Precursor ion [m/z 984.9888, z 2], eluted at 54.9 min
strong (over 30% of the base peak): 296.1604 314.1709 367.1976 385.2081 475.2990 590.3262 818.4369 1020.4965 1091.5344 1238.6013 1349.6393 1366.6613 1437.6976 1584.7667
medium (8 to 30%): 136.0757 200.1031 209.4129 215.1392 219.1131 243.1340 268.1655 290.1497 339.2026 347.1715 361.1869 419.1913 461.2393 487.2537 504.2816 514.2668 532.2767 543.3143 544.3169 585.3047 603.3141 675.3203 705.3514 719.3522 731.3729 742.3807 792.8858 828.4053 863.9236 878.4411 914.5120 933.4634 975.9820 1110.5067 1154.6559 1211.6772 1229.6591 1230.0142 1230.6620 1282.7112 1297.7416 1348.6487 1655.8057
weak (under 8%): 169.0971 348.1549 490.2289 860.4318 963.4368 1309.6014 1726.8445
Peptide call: ELAAFAQFASDLDDATRK
Confidence in the match: confident
Modified residues: none | Intensity explained: 82% | Source protein: ATP synthase subunit alpha (atpA, Q0K5M5) | Protein positions: 402-419 | Observed mass: 1967.963 Da | Residues the ladder does not order: E1-L2, A15-K18
Annotated peaks: y4+ = 475.30, y5+ = 590.33, y6+ = 705.35, y7+ = 818.44, y8+ = 933.46, y9+ = 1020.50, y10+ = 1091.53, y11+ = 1238.60, y12+ = 1366.66, y13+ = 1437.70, y13++ = 719.35, y14+ = 1584.77, y14++ = 792.89, y15+ = 1655.81, y15++ = 828.41, y16+ = 1726.84, y16++ = 863.92, b2+ = 243.13, b3+ = 314.17, b4+ = 385.21, b5+ = 532.28, b6+ = 603.31, b7+ = 731.37, b8+ = 878.44, y12-H2O+ = 1348.65, y12-NH3+ = 1349.64, y12-NH3++ = 675.32, b3-H2O+ = 296.16, b4-H2O+ = 367.20, b5-H2O+ = 514.27, b6-H2O+ = 585.30, b8-H2O+ = 860.43, a2+ = 215.14, a5+ = 504.28, parent-H2O++ = 975.98, AQ internal = 200.10, AF internal = 219.11, AAF internal = 290.15, FAQ internal = 347.17, AAFA internal = 361.19

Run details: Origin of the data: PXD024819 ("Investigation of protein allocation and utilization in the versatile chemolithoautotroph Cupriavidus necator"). Sampled organism(s): Cupriavidus necator H16. Sample details: strain: H16 (DSM 428); genome: GCA_000009285.2; material: whole cells; setting: chemostat steady state; medium: minimal medium, ammonium limitation (fructose carbon source); dilution rate: 0.25 per hour. Protein cleavage by trypsin. Recorded with HCD fragmentation (instrument: Q Exactive HF).